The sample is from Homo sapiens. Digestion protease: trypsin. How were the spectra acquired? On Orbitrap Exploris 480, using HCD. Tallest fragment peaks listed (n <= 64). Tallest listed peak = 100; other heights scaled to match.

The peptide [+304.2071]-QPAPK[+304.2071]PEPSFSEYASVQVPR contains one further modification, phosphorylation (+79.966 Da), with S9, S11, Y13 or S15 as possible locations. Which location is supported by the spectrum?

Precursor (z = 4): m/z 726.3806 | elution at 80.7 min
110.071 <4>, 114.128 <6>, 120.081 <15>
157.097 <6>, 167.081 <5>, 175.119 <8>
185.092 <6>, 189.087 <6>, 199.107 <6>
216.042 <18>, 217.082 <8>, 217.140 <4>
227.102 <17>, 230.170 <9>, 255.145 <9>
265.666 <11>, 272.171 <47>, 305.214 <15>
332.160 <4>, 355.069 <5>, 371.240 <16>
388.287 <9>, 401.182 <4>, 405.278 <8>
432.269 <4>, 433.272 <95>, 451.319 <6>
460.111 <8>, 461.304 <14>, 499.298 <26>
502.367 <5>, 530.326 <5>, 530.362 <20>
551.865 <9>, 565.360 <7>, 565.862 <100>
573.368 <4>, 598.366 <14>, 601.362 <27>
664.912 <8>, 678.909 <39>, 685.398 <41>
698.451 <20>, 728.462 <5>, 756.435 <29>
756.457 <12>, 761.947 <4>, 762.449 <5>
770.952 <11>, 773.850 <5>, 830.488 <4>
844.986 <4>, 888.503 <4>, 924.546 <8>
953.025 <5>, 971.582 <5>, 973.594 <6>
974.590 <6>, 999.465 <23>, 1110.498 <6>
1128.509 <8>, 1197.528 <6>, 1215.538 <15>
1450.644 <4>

The site is Y13: [+304.2071]-QPAPK[+304.2071]PEPSFSEY[+79.9663]ASVQVPR. y8 at 999.465 and y9 at 1128.509 can be explained by Y13 but not by S11. Looking at y6 at 685.398 and y7 at 756.435, the match is with Y13, not with S15. A modification at Y13 accounts for b9^2+ at 770.952, y8 at 999.465 and y10 at 1215.538, whereas one at S9 does not.

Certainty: almost certain
Fragment assignments:
- y1, 175.119
- y2, 272.171
- y3, 371.240
- y4, 499.298
- y5, 598.366
- y6, 685.398
- y7, 756.435
- y8, 999.465
- y9, 1128.509
- y10, 1215.538
- y13^2+, 773.850
- b1, 433.272
- b2, 530.326
- b3, 601.362
- b5^2+, 565.862
- b7^2+, 678.909
- b9^2+, 770.952
- y2-NH3, 255.145
- y9-H2O, 1110.498
- y10-H2O, 1197.528
- b9-H2O^2+, 761.947
- a1, 405.278
- a3, 573.368
- internal-PS-CO, 157.097
- internal-PS-H2O, 167.081
- internal-PS, 185.092
- internal-SE-CO, 189.087
- internal-PE-CO, 199.107
- internal-SE, 217.082
- internal-PE, 227.102
- internal-PSF, 332.160
- internal-SEY[+79.9663], 460.111
- internal-PK[+304.2071]-CO, 502.367
- internal-PK[+304.2071], 530.362
- internal-PAPK[+304.2071], 698.451
- internal-PK[+304.2071]PE, 756.457
- internal-PAPK[+304.2071]PE, 924.546
- immonium F, 120.081
- immonium Y(ph), 216.042
- cleaved tag, 305.214
- b9-H2O^2+ M+1, 762.449